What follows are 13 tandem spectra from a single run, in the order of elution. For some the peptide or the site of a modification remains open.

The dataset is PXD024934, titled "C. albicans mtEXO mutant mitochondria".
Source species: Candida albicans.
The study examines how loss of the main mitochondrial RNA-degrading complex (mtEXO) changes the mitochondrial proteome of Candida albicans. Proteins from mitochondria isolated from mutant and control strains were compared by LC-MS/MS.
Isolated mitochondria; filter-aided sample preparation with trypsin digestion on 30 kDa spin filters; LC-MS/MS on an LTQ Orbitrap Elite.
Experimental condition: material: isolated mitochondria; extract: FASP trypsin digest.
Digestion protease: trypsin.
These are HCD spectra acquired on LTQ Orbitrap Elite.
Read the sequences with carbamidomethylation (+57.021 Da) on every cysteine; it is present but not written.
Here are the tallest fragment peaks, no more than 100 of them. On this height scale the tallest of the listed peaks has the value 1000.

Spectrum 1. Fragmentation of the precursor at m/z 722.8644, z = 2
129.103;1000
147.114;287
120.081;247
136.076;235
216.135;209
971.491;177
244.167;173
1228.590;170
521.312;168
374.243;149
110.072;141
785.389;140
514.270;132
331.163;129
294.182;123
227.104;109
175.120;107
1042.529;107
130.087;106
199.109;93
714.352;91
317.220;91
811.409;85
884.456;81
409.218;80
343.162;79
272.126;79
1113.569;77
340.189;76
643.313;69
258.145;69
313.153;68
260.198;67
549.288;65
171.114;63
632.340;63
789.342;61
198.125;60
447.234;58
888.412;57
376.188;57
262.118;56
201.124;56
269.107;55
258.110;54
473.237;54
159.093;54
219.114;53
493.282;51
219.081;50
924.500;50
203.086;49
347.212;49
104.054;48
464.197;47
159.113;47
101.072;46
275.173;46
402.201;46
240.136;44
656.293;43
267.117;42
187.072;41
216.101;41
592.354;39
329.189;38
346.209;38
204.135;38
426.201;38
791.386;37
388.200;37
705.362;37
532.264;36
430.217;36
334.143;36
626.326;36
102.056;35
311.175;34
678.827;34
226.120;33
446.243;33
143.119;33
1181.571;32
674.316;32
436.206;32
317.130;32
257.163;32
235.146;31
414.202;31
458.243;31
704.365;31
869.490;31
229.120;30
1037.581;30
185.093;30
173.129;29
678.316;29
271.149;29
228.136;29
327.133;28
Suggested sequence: SKDAASVAAEGYFK isolated at M+1
Probability: 99%
Alternative assignments: none
Residues whose order the peaks leave open: S1-K2, G11-Y12
Fragment assignments: 102.056 (imm(E)) | 120.081 (imm(F)) | 129.103 (y(1)-H2O) | 130.087 (y(1)-NH3) | 136.076 (imm(Y)) | 147.114 (y(1)) | 198.125 (b(2)-H2O) | 199.109 (b(2)-NH3) | 216.135 (b(2)) | 240.136 (int ASV-H2O) | 258.110 (int DAA) | 258.145 (int ASV) | 272.126 (int AAE) | 294.182 (y(2)) | 313.153 (b(3)-H2O) | 331.163 (b(3)) | 402.201 (b(4)) | 473.237 (b(5)) | 514.270 (y(4)) | 643.313 (y(5)) | 714.352 (y(6)) | 785.389 (y(7)) | 884.456 (y(8)) | 971.491 (y(9)) | 1042.529 (y(10)) | 1113.569 (y(11)) | 1228.590 (y(12))

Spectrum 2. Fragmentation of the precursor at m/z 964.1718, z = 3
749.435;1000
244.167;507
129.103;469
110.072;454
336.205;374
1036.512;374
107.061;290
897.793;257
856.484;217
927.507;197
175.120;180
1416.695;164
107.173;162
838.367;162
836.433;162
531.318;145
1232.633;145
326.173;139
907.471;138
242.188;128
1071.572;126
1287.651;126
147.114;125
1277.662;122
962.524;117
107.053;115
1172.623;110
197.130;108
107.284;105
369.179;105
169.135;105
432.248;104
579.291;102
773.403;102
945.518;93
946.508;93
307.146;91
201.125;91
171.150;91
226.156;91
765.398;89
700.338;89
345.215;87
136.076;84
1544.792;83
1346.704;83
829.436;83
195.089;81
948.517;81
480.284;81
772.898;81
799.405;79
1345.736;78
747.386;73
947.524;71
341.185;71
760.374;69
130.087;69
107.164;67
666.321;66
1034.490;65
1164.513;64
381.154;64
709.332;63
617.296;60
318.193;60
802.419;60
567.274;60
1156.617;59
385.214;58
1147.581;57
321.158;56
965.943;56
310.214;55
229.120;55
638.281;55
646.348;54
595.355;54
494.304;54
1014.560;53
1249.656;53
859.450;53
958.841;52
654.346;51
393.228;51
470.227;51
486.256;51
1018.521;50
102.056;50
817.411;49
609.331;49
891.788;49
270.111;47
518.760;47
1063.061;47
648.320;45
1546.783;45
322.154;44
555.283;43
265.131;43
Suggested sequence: VVHGGESVAAEPVLKEDTGSAPIDVSTPK isolated at M+1
Probability: 99%
Alternative assignments: none
Residues whose order the peaks leave open: G5-E6, P12-V13, S20-A21, P22-I23
Fragment assignments: 102.056 (imm(E)) | 110.072 (imm(H)) | 129.103 (y(1)-H2O) | 130.087 (y(1)-NH3) | 147.114 (y(1)) | 169.135 (int PV-CO) | 171.150 (a(2)) | 195.089 (int HG) | 197.130 (int PV) | 201.125 (int ID-CO) | 226.156 (y(2)-H2O) | 229.120 (int ID) | 242.188 (int LK) | 244.167 (y(2)) | 310.214 (int PVL) | 318.193 (b(3)-H2O) | 326.173 (int EPV) | 336.205 (b(3)) | 345.215 (y(3)) | 369.179 (int AAEP) | 381.154 (int HGGE) | 385.214 (int VSTP) | 393.228 (b(4)) | 432.248 (y(4)) | 486.256 (int LKED) | 518.760 (b(11)^2) | 531.318 (y(5)) | 579.291 (b(6)) | 646.348 (y(6)) | 648.320 (b(7)-H2O) | 666.321 (b(7)) | 700.338 (y(14)-NH3^2) | 747.386 (b(8)-H2O) | 765.398 (b(8)) | 772.898 (y(15)^2) | 773.403 (y(15)^2 iso1) | 829.436 (y(16)^2) | 836.433 (b(9)) | 856.484 (y(8)) | 859.450 (b(17)^2) | 897.793 (y(27)^3) | 907.471 (b(10)) | 1014.560 (y(10)) | 1036.512 (b(11)) | 1063.061 (y(21)^2) | 1071.572 (y(11)) | 1172.623 (y(12)) | 1232.633 (b(13)) | 1277.662 (y(26)^2) | 1287.651 (y(13)) | 1416.695 (y(14)) | 1544.792 (y(15))

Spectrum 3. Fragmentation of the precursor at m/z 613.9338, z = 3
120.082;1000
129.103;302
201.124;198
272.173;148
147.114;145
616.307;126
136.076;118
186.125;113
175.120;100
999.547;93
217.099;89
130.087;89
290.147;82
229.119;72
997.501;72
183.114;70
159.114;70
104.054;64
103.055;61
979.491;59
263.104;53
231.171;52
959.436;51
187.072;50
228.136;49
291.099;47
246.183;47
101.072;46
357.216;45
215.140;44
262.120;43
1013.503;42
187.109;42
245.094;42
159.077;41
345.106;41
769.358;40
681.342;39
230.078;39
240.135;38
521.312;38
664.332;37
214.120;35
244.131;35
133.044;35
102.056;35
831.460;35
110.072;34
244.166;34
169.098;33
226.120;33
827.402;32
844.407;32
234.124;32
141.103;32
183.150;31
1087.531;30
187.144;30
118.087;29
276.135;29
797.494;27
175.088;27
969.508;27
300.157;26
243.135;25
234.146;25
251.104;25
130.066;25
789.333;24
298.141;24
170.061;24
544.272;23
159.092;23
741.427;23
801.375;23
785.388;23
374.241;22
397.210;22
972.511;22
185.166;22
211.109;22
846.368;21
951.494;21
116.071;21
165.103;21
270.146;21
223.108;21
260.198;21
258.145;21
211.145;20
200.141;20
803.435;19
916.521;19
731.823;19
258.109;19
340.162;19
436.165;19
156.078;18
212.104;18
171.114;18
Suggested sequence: FNDDMEKDYCFQVK isolated at M+1
Probability: 99%
Alternative assignments: none
Residues whose order the peaks leave open: D4-E6
Fragment assignments: 101.072 (imm(Q)) | 102.056 (imm(E)) | 104.054 (imm(M)) | 120.082 (imm(F)) | 129.103 (y(1)-H2O) | 130.087 (y(1)-NH3) | 133.044 (imm(C(cam))) | 136.076 (imm(Y)) | 147.114 (y(1)) | 234.124 (a(2)) | 245.094 (b(2)-NH3) | 246.183 (y(2)) | 262.120 (b(2)) | 345.106 (int NDD) | 357.216 (y(3)-NH3) | 374.241 (y(3)) | 436.165 (int CFQ) | 521.312 (y(4)) | 544.272 (y(8)^2) | 681.342 (y(5)) | 731.823 (y(11)^2) | 789.333 (y(12)^2) | 844.407 (y(6)) | 846.368 (y(13)^2) | 959.436 (y(7)) | 1087.531 (y(8))

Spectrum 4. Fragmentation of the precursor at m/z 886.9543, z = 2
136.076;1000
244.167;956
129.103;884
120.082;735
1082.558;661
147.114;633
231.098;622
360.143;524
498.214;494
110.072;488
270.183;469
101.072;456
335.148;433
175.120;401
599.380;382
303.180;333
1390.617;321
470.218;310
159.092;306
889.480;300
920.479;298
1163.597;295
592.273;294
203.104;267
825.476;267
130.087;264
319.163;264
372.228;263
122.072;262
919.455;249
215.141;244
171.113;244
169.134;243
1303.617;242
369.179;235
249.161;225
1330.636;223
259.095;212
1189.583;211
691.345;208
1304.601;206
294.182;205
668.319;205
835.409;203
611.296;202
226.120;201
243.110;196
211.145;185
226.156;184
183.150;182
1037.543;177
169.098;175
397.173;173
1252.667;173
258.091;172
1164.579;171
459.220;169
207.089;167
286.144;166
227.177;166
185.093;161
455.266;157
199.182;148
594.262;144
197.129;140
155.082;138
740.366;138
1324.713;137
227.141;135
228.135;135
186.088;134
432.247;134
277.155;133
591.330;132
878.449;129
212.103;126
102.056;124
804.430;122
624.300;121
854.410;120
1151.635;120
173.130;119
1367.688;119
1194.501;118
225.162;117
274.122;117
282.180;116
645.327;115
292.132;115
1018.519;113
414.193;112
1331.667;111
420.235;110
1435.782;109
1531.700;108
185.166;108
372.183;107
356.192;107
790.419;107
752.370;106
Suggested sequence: LGVIPVDEN[+0.9840]GNFVDQR
Probability: 50%
Alternative assignments: something else (50%)
Fragment assignments: 101.072 (imm(Q)) | 102.056 (imm(E)) | 120.082 (imm(F)) | 171.113 (b(2)) | 175.120 (y(1)) | 270.183 (b(3)) | 303.180 (y(2)) | 752.370 (y(13)^2) | 835.409 (y(7)) | 878.449 (prec-NH3^2) | 920.479 (b(9)-H2O) | 1194.501 (y(10)) | 1390.617 (y(12))

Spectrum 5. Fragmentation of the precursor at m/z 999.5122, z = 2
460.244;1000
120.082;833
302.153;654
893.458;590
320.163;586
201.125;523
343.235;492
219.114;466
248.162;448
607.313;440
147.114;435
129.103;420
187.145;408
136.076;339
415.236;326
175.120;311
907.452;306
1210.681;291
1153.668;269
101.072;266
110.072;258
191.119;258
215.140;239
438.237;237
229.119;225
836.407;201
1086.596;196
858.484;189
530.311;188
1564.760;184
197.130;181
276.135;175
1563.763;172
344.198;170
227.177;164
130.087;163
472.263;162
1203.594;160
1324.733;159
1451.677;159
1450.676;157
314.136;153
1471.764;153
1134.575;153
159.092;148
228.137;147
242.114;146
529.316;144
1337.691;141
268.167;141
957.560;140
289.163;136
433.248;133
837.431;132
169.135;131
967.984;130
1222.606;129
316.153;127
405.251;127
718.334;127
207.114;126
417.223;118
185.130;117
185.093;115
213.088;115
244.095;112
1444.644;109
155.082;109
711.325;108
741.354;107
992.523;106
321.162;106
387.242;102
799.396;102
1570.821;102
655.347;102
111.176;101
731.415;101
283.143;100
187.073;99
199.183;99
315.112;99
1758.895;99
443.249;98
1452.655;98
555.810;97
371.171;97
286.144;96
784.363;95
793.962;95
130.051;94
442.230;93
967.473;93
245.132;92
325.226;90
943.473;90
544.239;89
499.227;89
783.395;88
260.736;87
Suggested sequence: FATIIDNSNLATQFPDTK isolated at M+2
Probability: 80%
Alternative assignments: FATIIDNSN[+0.9840]LATQFPDTK isolated at M+1 (15%); FATIIDN[+0.9840]SNLATQFPDTK isolated at M+1 (5%)
The 1 Da shift has two readings: isotope or deamidation.
Fragment assignments under the best match: 101.072 (imm(Q)) | 120.082 (imm(F)) | 129.103 (y(1)-H2O) | 130.087 (y(1)-NH3) | 147.114 (y(1)) | 191.119 (a(2)) | 219.114 (b(2)) | 248.162 (y(2)) | 302.153 (b(3)-H2O) | 314.136 (int PDT) | 320.163 (b(3)) | 405.251 (a(4)) | 415.236 (b(4)-H2O) | 433.248 (b(4)) | 442.230 (y(4)-H2O) | 460.244 (y(4)) | 607.313 (y(5)) | 718.334 (y(6)-NH3) | 907.452 (y(8)) | 1134.575 (y(10)) | 1203.594 (y(11)-H2O) | 1450.676 (y(13)) | 1451.677 (y(13) iso1) | 1563.763 (y(14)) | 1564.760 (y(14) iso1)

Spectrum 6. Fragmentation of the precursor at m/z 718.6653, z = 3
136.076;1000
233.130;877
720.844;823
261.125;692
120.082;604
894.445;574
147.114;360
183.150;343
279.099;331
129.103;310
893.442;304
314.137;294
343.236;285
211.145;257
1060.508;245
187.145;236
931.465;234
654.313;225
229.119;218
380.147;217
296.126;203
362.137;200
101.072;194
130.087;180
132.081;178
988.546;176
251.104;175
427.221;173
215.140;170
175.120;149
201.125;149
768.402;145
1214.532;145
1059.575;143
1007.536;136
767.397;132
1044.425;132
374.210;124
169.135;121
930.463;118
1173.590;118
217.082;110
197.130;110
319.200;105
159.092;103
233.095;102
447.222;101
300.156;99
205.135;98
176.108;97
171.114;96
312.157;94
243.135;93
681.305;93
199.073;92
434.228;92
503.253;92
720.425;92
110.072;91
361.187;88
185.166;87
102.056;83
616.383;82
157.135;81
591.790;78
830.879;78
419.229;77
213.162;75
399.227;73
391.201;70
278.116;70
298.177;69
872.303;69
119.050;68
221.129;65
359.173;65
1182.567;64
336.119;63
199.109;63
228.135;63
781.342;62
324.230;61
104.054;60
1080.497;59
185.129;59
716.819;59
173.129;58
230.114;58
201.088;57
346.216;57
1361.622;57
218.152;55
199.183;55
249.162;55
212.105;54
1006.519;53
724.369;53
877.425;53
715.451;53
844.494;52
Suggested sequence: YDTIVEAFGLCCHEDPVK isolated at M+1
Probability: 99%
Alternative assignments: none
Residues whose order the peaks leave open: Y1-D2, G9-L10, H13-D15, P16-V17
Fragment assignments: 102.056 (imm(E)) | 110.072 (imm(H)) | 120.082 (imm(F)) | 129.103 (y(1)-H2O) | 130.087 (y(1)-NH3) | 136.076 (imm(Y)) | 147.114 (y(1)) | 251.104 (a(2)) | 279.099 (b(2)) | 300.156 (int VEA) | 312.157 (int DPV) | 343.236 (y(3)) | 362.137 (b(3)-H2O) | 380.147 (b(3)) | 447.222 (int VEAF) | 681.305 (y(11)^2) | 716.819 (y(12)^2) | 724.369 (y(6)) | 781.342 (y(13)^2) | 830.879 (y(14)^2) | 1044.425 (y(8)) | 1214.532 (y(10)) | 1361.622 (y(11))

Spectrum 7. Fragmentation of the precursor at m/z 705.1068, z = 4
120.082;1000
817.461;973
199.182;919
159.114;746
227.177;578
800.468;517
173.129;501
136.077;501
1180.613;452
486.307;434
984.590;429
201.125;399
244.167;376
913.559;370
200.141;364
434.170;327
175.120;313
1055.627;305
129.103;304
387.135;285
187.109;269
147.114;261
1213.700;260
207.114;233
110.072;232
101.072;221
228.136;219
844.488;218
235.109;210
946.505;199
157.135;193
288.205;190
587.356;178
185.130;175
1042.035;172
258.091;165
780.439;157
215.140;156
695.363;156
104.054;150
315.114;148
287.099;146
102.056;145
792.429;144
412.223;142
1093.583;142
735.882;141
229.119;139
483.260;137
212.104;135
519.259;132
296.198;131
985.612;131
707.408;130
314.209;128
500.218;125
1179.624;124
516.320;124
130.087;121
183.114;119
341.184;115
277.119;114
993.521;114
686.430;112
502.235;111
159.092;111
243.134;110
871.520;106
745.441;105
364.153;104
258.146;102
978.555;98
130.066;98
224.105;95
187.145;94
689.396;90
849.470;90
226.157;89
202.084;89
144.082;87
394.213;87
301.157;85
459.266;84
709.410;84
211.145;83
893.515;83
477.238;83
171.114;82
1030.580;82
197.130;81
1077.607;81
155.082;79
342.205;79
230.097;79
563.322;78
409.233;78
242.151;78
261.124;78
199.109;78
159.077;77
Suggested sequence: SVFGNDIPCEILYNYHLAHITNPK isolated at M+2
Probability: 85%
Alternative assignments: something else (15%)
Residues whose order the peaks leave open: S1-V2, F3-I7, C9-I11, Y13-Y15, H19-I20, T21-N22
Fragment assignments: 102.056 (imm(E)) | 110.072 (imm(H)) | 120.082 (imm(F)) | 129.103 (y(1)-H2O) | 130.087 (y(1)-NH3) | 136.077 (imm(Y)) | 147.114 (y(1)) | 159.114 (a(2)) | 187.109 (b(2)) | 226.157 (y(2)-H2O) | 244.167 (y(2)) | 287.099 (int GND) | 341.184 (y(3)-NH3) | 387.135 (int PCE) | 434.170 (int FGND) | 459.266 (y(4)) | 500.218 (int IPCE) | 709.410 (y(6)) | 735.882 (y(12)^2) | 780.439 (y(7)) | 792.429 (y(13)^2) | 893.515 (y(8)) | 993.521 (y(16)^2) | 1030.580 (y(9)) | 1042.035 (y(17)^2)

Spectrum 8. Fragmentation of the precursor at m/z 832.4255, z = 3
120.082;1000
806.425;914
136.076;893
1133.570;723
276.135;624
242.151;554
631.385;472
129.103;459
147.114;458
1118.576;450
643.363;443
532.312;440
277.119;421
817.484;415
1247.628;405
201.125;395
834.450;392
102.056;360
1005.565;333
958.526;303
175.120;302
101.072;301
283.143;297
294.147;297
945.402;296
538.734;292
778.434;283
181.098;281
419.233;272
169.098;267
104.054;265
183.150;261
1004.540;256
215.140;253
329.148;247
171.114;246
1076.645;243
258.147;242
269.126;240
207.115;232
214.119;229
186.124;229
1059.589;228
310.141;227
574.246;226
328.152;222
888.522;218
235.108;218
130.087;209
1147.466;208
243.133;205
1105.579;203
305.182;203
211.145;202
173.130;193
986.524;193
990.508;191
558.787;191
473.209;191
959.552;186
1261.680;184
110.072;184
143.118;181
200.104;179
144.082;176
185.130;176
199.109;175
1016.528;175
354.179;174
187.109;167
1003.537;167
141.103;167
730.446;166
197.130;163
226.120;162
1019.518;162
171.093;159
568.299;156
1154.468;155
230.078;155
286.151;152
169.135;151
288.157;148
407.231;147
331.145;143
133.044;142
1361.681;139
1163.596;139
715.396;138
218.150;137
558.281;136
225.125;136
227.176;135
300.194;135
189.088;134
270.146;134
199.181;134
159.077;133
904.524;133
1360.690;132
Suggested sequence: ERPIFYPTEIEDDASVVLNSAK isolated at M+2
Probability: 99%
Alternative assignments: none
Residues whose order the peaks leave open: E1-R2, P3-F5, P7-T8
Fragment assignments: 102.056 (a(1)) | 120.082 (imm(F)) | 129.103 (y(1)-H2O) | 130.087 (y(1)-NH3) | 136.076 (imm(Y)) | 147.114 (y(1)) | 201.125 (y(2)-NH3) | 218.150 (y(2)) | 258.147 (y(5)-NH3^2) | 269.126 (b(2)-NH3) | 286.151 (b(2)) | 288.157 (y(3)-NH3) | 305.182 (y(3)) | 310.141 (int PTE-H2O) | 328.152 (int PTE) | 419.233 (y(4)) | 532.312 (y(5)) | 558.281 (b(9)-H2O^2) | 558.787 (b(9)-H2O^2 iso1) | 631.385 (y(6)) | 643.363 (b(5)) | 730.446 (y(7)) | 778.434 (a(6)) | 806.425 (b(6)) | 817.484 (y(8)) | 888.522 (y(9)) | 986.524 (b(8)-H2O) | 990.508 (y(18)-H2O^2) | 1003.537 (y(10)) | 1004.540 (b(8)) | 1105.579 (a(9)) | 1118.576 (y(11)) | 1133.570 (b(9)) | 1247.628 (y(12)) | 1360.690 (y(13))

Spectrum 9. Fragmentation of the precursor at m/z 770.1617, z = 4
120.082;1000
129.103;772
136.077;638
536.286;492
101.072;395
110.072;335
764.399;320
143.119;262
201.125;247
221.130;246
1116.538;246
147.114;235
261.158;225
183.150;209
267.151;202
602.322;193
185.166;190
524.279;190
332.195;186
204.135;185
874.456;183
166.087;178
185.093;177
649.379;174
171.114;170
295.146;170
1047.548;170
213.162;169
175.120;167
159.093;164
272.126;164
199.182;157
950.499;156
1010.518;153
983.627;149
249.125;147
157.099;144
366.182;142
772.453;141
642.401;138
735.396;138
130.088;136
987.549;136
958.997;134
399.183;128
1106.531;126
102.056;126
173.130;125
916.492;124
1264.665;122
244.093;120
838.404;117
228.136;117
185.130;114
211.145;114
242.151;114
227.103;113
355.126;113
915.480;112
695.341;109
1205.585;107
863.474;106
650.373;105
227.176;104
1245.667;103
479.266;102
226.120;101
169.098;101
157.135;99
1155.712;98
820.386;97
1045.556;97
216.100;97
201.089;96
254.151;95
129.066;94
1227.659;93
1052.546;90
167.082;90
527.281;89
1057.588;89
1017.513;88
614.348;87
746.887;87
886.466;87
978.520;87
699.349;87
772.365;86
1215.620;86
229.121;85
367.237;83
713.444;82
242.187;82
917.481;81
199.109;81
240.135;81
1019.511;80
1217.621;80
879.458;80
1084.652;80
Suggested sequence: IKPLGSGSDYTVYLDHLGIPSVDLGFAGGK isolated at M+1
Probability: 90%
Alternative assignments: none
Residues whose order the peaks leave open: I1-K2, P3-G18, D23-L24
Fragment assignments: 110.072 (imm(H)) | 120.082 (imm(F)) | 129.103 (y(1)-H2O) | 130.088 (y(1)-NH3) | 136.077 (imm(Y)) | 147.114 (y(1)) | 204.135 (y(2)) | 240.135 (y(5)^2) | 242.187 (b(2)) | 261.158 (y(3)) | 332.195 (y(4)) | 366.182 (int LDH) | 479.266 (y(5)) | 524.279 (y(11)^2) | 536.286 (y(6)) | 764.399 (y(8)) | 863.474 (y(9)) | 950.499 (y(10)) | 958.997 (b(18)^2) | 1047.548 (y(11))

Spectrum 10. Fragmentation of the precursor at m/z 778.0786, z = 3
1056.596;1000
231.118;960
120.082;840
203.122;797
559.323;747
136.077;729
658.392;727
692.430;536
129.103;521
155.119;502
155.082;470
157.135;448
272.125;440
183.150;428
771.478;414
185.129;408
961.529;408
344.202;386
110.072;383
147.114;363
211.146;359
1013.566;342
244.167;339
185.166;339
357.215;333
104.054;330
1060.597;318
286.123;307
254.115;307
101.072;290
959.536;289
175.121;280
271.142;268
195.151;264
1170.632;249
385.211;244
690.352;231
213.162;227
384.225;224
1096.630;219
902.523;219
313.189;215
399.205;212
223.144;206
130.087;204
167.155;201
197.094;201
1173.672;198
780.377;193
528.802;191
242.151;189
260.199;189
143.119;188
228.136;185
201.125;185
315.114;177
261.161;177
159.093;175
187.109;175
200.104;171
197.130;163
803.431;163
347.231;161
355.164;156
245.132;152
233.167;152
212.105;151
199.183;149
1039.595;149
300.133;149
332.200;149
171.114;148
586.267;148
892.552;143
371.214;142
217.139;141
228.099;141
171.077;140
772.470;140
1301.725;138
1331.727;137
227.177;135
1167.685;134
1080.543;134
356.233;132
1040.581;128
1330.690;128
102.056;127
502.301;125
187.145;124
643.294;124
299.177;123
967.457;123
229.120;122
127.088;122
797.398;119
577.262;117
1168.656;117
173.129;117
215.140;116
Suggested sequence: VMLFAAGPCTLNPGMIVGNQLK isolated at M+1
Probability: 99%
Alternative assignments: none
Residues whose order the peaks leave open: V1-M2, F4-L11, N19-Q20
Fragment assignments: 101.072 (imm(Q)) | 104.054 (imm(M)) | 120.082 (imm(F)) | 129.103 (y(1)-H2O) | 130.087 (y(1)-NH3) | 147.114 (y(1)) | 200.104 (int AAG) | 203.122 (a(2)) | 231.118 (b(2)) | 260.199 (y(2)) | 271.142 (int VGN) | 286.123 (int PGM) | 300.133 (int GNQ) | 315.114 (int GPC) | 332.200 (int LFA) | 344.202 (b(3)) | 384.225 (int IVGN) | 399.205 (int PGMI) | 502.301 (y(4)) | 528.802 (y(10)^2) | 559.323 (y(5)) | 586.267 (int PCTLN) | 658.392 (y(6)) | 771.478 (y(7)) | 902.523 (y(8)) | 959.536 (y(9)) | 1056.596 (y(10)) | 1170.632 (y(11))

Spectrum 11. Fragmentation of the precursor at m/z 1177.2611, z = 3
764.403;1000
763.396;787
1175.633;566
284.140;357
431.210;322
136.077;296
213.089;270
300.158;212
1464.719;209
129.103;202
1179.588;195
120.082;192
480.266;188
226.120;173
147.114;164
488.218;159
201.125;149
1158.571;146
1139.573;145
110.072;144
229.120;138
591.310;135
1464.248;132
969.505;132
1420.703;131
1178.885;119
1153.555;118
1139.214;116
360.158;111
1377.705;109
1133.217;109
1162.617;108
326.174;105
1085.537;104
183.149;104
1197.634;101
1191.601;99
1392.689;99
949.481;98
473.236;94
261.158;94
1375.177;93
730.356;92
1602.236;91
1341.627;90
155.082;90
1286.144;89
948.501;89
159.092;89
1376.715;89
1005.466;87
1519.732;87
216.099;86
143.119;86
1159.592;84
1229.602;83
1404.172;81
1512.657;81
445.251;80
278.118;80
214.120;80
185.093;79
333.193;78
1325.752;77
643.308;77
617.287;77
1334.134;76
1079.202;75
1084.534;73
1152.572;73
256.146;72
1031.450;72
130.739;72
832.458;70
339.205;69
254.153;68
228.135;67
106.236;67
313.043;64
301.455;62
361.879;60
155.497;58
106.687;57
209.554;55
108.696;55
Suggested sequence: IPDFQSGTLDSLVQESEELNKIDHQLGSSVNK isolated at M+2
Probability: 85%
Alternative assignments: something else (15%)
Residues whose order the peaks leave open: I1-D3, G7-E15, S16-K21, Q25-L26, G27-V30
Fragment assignments: 110.072 (imm(H)) | 120.082 (imm(F)) | 129.103 (y(1)-H2O) | 147.114 (y(1)) | 183.149 (a(2)) | 261.158 (y(2)) | 326.174 (b(3)) | 473.236 (b(4)) | 591.310 (y(6)) | 832.458 (y(8)) | 949.481 (y(17)^2) | 969.505 (y(9)) | 1084.534 (y(10)) | 1085.537 (y(10) iso1) | 1197.634 (y(11)) | 1404.172 (b(25)-NH3^2) | 1420.703 (y(26)^2) | 1464.248 (y(27)^2) | 1519.732 (y(28)-NH3^2)

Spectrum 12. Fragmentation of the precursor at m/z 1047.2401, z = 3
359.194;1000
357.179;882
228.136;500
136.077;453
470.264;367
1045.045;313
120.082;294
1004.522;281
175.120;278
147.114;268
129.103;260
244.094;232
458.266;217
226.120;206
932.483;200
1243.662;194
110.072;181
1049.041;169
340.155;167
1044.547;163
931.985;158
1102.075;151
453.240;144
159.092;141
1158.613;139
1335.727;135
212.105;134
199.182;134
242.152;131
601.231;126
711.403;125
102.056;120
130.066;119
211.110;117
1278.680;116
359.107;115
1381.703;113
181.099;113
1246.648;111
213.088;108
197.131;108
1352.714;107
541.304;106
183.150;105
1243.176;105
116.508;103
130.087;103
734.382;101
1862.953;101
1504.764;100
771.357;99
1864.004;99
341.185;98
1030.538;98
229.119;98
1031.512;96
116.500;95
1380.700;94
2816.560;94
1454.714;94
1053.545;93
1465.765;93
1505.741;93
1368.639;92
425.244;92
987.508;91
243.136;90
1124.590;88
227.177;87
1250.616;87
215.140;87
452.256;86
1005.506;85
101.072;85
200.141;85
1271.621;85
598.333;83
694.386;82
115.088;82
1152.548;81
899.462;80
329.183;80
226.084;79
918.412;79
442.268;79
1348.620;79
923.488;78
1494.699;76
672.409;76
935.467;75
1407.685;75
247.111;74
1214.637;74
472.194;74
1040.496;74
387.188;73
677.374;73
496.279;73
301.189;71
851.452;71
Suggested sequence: LNEILAGLINPQPQSHQDGSLGLATLVPDK isolated at M+1
Probability: 40%
Alternative assignments: LNEILAGLIN[+0.9840]PQPQSHQDGSLGLATLVPDK (40%); something else (20%)
The 1 Da shift has two readings: isotope or deamidation.
Fragment assignments under the best match: 101.072 (imm(Q)) | 102.056 (imm(E)) | 110.072 (imm(H)) | 129.103 (y(1)-H2O) | 130.087 (y(1)-NH3) | 147.114 (y(1)) | 200.141 (a(2)) | 211.110 (b(2)-NH3) | 228.136 (b(2)) | 242.152 (int LAG) | 329.183 (a(3)) | 340.155 (b(3)-NH3) | 341.185 (y(3)-H2O) | 357.179 (b(3)) | 359.194 (y(3)) | 425.244 (int LVPD) | 442.268 (a(4)) | 452.256 (b(4)-H2O) | 453.240 (b(4)-NH3) | 458.266 (y(4)) | 470.264 (b(4)) | 694.386 (b(7)-NH3) | 711.403 (b(7)) | 923.488 (y(18)-NH3^2) | 931.985 (y(18)^2) | 932.483 (y(18)^2 iso1) | 987.508 (y(19)-NH3^2) | 1004.522 (b(19)-H2O^2) | 1044.547 (y(20)^2) | 1045.045 (y(20)^2 iso1) | 1214.637 (y(23)^2) | 1243.176 (y(24)^2) | 1278.680 (y(25)^2) | 1862.953 (y(18))

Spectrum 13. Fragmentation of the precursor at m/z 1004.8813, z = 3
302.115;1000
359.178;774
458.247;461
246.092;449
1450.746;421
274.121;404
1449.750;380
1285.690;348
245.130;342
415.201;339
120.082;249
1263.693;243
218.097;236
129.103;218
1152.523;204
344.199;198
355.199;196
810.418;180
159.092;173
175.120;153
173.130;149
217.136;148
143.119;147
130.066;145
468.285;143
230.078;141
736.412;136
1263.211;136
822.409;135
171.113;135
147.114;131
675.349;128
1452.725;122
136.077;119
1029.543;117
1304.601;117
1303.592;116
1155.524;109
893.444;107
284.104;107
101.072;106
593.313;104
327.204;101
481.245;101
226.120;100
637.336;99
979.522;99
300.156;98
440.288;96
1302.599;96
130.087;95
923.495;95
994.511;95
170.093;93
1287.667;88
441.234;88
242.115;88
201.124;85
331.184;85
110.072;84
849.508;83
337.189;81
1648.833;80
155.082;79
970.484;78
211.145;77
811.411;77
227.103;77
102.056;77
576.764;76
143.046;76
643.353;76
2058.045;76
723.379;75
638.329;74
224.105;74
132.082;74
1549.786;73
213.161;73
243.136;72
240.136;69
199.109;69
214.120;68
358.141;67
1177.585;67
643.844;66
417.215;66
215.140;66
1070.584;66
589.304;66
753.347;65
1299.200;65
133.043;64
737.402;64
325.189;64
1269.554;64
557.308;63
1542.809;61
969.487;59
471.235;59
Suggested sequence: DWIAPGSILPTFAVEKPPVVQVQEFDK isolated at M+2
Probability: 80%
Alternative assignments: something else (20%)
Fragment assignments: 101.072 (imm(Q)) | 102.056 (imm(E)) | 120.082 (imm(F)) | 129.103 (y(1)-H2O) | 130.087 (y(1)-NH3) | 147.114 (y(1)) | 159.092 (imm(W)) | 224.105 (int PGS-H2O) | 226.120 (int APG) | 242.115 (int PGS) | 274.121 (a(2)) | 284.104 (b(2)-H2O) | 300.156 (int AVE) | 302.115 (b(2)) | 327.204 (int VVQ) | 337.189 (int EKP-H2O) | 355.199 (int EKP) | 415.201 (b(3)) | 417.215 (int PTFA) | 468.285 (int PGSIL) | 643.353 (y(11)^2) | 822.409 (b(8)-H2O) | 893.444 (y(7)) | 1029.543 (y(18)^2) | 1263.211 (y(23)^2) | 1285.690 (y(11)) | 1542.809 (y(13))